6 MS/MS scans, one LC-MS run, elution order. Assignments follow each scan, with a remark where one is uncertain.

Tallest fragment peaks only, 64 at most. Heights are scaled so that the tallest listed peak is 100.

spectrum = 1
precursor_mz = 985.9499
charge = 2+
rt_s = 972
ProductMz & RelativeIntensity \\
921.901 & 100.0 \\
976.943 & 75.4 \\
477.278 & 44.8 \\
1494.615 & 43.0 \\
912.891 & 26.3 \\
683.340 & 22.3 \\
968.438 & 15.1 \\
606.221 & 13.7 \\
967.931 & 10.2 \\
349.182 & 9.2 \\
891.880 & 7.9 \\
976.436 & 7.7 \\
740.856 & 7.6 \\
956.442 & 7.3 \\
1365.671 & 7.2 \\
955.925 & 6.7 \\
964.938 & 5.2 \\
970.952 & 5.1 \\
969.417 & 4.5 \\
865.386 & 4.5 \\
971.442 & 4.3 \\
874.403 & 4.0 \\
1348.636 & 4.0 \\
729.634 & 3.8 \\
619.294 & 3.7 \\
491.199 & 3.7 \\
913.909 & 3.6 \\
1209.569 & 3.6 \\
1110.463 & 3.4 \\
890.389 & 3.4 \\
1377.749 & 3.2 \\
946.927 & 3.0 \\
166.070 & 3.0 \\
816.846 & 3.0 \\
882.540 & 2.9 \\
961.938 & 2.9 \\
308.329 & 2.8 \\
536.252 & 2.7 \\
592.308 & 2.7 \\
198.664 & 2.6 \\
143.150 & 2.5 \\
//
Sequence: SHHEDRAGHGHSADSSRK
Match probability: 90%
Annotated peaks:
y4 477.278
b4 491.199
y5 592.308
b5 606.221
y13^2 683.340
y14^2 740.856
y16-NH3^2 865.386
b8 890.389
b17^2 912.891
parent-H2O^2 976.943
y12 1209.569
y13-NH3 1348.636
y13 1365.671
b14 1494.615

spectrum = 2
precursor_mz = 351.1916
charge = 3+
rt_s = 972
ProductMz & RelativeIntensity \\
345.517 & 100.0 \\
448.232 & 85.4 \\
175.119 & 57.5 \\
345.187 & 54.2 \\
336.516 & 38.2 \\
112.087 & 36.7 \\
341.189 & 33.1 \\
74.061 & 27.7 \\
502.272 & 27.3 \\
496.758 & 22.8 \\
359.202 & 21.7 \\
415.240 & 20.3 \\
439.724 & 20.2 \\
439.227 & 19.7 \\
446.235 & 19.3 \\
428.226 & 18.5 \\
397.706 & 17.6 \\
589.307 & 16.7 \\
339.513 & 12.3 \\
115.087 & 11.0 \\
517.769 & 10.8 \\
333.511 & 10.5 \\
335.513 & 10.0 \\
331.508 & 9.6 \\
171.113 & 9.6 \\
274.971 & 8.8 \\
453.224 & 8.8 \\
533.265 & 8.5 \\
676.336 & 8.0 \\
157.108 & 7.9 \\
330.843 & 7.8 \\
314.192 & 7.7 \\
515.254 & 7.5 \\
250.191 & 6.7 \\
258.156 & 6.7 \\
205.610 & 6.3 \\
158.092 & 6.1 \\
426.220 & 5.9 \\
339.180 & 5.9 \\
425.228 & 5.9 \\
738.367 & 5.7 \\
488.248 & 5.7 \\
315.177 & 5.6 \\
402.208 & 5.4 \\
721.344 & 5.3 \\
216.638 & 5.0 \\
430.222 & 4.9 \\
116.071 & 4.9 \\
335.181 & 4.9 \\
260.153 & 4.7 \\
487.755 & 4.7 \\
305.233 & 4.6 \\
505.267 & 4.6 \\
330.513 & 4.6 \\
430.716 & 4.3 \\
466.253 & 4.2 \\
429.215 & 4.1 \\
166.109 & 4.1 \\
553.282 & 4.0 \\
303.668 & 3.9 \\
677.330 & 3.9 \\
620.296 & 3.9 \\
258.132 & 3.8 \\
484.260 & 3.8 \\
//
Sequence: RTTSSSTRR
Match probability: 99%
Annotated peaks:
imm T 74.061
imm R-NH3 112.087
y1-H2O 157.108
y1-NH3 158.092
y1 175.119
y3^2 216.638
b5-H2O^2 258.132
b2 258.156
y4^2 260.153
y5^2 303.668
y2-NH3 314.192
b3-H2O 341.189
parent-H2O^3 345.187
parent-NH3^3 345.517
b3 359.202
y7^2 397.706
y3-NH3 415.240
b4-H2O 428.226
b4-NH3 429.215
b8-H2O^2 430.222
b8-NH3^2 430.716
b8^2 439.227
y8-NH3^2 439.724
b4 446.235
y8^2 448.232
y4-NH3 502.272
b5-H2O 515.254
b5 533.265
y5-NH3 589.307
b6 620.296
y6-NH3 676.336
b7 721.344

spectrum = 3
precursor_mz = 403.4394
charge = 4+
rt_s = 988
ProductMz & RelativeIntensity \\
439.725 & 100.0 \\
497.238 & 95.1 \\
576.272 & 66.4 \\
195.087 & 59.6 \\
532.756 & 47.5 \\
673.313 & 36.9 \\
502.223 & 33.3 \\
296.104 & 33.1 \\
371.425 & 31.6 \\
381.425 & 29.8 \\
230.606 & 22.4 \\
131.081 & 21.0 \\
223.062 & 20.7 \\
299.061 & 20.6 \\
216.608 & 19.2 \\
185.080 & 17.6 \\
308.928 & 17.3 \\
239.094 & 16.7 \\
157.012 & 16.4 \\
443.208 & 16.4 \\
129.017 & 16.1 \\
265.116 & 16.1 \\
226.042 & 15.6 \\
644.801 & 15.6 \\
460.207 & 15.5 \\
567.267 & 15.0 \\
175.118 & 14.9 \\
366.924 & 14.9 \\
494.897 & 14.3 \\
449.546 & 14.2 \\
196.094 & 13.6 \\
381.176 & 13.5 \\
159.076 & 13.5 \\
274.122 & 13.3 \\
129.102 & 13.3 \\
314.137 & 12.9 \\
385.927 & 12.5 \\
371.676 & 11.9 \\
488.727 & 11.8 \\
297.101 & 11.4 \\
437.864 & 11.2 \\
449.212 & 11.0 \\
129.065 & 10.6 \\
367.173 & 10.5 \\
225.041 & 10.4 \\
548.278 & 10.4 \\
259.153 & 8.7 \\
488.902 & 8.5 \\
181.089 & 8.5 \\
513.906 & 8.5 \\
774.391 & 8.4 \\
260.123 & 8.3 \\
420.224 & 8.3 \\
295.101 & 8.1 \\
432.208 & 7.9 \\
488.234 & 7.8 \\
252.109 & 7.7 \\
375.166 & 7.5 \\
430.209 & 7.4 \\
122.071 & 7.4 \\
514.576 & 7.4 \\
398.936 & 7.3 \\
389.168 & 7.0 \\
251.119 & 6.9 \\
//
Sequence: AGHGHSADSSRQSGTR
Match probability: 99%
Annotated peaks:
b2 129.065
internal SA-CO 131.081
internal SA 159.076
y1 175.118
internal GH 195.087
b5^2 230.606
internal GHG 252.109
b6-H2O^2 265.116
b6^2 274.122
y14^4 371.425
y14^4 M+1 371.676
internal GHGH 389.168
parent-H2O^4 398.936
y4 420.224
a5 432.208
y8^2 439.725
y13^3 449.212
y13^3 M+1 449.546
b5 460.207
y9-H2O^2 488.234
y9-NH3^2 488.727
y14^3 494.897
y9^2 497.238
y15^3 513.906
y10^2 532.756
y5 548.278
y11-H2O^2 567.267
y11^2 576.272
y12^2 644.801
y13^2 673.313
y7-NH3 774.391

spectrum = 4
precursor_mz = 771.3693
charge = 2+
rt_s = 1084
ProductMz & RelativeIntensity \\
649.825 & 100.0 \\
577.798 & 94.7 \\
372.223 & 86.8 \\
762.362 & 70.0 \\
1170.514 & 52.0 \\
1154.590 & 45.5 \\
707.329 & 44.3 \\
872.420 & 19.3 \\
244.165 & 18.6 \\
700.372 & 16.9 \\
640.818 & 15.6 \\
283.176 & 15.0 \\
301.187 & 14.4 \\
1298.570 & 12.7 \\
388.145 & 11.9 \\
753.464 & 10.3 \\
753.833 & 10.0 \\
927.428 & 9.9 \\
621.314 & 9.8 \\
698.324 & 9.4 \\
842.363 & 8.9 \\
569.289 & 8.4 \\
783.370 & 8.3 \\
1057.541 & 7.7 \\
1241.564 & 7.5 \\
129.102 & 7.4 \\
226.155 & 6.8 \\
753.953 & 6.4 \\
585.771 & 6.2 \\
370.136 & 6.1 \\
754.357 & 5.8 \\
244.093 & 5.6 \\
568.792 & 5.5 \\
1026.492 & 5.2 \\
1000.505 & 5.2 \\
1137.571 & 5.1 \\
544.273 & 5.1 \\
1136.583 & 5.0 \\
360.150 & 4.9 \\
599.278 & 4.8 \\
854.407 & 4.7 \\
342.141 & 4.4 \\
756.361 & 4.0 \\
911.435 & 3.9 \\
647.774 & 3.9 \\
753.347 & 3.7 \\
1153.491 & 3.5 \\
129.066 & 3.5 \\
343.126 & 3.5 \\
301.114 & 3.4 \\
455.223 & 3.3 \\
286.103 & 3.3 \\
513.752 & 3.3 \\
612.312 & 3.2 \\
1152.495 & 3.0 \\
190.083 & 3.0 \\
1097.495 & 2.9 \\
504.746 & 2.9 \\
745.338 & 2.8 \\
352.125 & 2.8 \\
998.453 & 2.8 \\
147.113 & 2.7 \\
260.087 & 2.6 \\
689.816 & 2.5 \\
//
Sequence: GDRGDAGPKGADGSPGK
Match probability: 60%
Lower-ranked matches: GDRGDAGPKGADGSGPK 30%
Annotated peaks, assuming the first:
y1-H2O 129.102
y1 147.113
y3-H2O 283.176
y3 301.187
b16-NH3^2 689.816
b16^2 698.324
parent-H2O^2 762.362
b9 854.407
b10 911.435
b12 1097.495
b14 1241.564

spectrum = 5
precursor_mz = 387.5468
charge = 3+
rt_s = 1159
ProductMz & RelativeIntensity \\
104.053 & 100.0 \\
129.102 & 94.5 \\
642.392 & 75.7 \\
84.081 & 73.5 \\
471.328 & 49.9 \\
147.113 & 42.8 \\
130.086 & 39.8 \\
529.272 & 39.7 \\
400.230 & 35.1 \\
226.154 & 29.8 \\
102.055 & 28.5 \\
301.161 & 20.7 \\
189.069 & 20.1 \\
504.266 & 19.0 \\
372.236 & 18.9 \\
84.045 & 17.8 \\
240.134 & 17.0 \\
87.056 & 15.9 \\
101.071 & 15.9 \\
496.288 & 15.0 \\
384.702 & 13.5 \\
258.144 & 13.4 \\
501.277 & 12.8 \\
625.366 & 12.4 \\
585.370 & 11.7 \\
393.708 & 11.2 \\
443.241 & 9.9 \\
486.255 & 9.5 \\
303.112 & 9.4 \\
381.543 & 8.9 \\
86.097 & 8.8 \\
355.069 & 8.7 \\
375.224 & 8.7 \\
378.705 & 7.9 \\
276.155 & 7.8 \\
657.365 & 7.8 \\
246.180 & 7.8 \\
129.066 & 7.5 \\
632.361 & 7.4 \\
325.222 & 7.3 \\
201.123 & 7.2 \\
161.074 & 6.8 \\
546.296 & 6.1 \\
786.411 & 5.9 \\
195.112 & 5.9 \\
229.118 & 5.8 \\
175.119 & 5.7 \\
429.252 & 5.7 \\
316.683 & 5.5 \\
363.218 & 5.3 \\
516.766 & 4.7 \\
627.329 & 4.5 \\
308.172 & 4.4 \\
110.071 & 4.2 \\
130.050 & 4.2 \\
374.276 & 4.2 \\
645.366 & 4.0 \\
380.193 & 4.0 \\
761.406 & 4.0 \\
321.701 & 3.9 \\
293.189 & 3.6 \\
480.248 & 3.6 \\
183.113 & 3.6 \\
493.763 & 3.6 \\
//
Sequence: RSGVEKEVEK
Match probability: 99%
Annotated peaks:
imm E-H2O 84.045
imm K-NH3 84.081
imm E 102.055
y1-H2O 129.102
y1-NH3 130.086
y1 147.113
y2-H2O 258.144
y2 276.155
b3 301.161
y5-NH3^2 308.172
y5^2 316.683
a4 372.236
y3 375.224
parent-H2O^3 381.543
b7-H2O^2 384.702
b7^2 393.708
b4 400.230
b8^2 443.241
y4-H2O 486.255
y9-H2O^2 493.763
a5 501.277
y4 504.266
b5 529.272
y5 632.361
b6 657.365
y6 761.406
b7 786.411

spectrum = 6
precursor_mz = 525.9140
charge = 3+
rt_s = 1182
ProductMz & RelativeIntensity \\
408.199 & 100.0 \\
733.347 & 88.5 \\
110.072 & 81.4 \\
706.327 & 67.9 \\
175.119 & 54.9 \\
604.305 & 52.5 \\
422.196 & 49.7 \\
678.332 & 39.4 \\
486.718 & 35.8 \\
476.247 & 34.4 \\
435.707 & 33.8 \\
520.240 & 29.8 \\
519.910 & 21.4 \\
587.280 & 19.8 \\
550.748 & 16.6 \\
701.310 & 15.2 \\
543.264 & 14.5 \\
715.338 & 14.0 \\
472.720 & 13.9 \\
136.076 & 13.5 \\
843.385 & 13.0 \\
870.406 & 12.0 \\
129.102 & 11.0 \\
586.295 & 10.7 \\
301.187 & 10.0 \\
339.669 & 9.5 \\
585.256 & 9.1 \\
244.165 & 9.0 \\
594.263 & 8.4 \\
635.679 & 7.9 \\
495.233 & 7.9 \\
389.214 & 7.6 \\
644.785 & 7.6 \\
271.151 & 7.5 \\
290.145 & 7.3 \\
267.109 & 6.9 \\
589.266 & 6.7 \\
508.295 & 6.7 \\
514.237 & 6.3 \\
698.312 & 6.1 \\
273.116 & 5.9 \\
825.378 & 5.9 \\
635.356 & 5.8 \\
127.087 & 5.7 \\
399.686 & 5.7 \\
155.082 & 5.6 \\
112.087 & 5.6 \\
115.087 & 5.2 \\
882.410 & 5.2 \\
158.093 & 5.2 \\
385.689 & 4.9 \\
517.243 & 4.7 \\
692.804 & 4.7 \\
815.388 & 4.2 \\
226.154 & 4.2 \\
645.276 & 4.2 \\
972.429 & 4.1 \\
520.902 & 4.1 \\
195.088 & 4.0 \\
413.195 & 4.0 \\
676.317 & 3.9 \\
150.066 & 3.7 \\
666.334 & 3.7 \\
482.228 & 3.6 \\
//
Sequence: GGRQGSYHEQSVDR
Match probability: 99%
Annotated peaks:
imm H 110.072
imm R-NH3 112.087
imm Y 136.076
y1-NH3 158.093
y1 175.119
internal HE 267.109
b3 271.151
y2-NH3 273.116
y2 290.145
y3 389.214
b8-H2O^2 413.195
b8^2 422.196
y7^2 435.707
y4 476.247
b9^2 486.718
y8^2 517.243
parent-H2O^3 519.910
parent-NH3^3 520.240
b6 543.264
b10^2 550.748
b11-H2O^2 585.256
y5-H2O 586.295
y5-NH3 587.280
y10^2 589.266
b11^2 594.263
y5 604.305
y11-NH3^2 644.785
a7 678.332
b13-NH3^2 692.804
b13^2 701.310
b7 706.327
y6-H2O 715.338
y6 733.347
a8 815.388
b8-H2O 825.378
b8 843.385
y7 870.406
b9 972.429

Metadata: Biological source: Homo sapiens. Label-free proteomics of skin biopsies comparing lesional and normally looking (uninvolved) skin of plaque psoriasis patients with skin of healthy volunteers. Each patient gave a paired lesional and uninvolved biopsy; volunteers gave one biopsy each (5 per group). Differentially expressed proteins were examined for metabolic changes and estrogen-responsive proteins. Sample conditions: material: healthy skin; clinical group: healthy volunteer. The digesting enzyme was trypsin. Acquired on Q Exactive with HCD.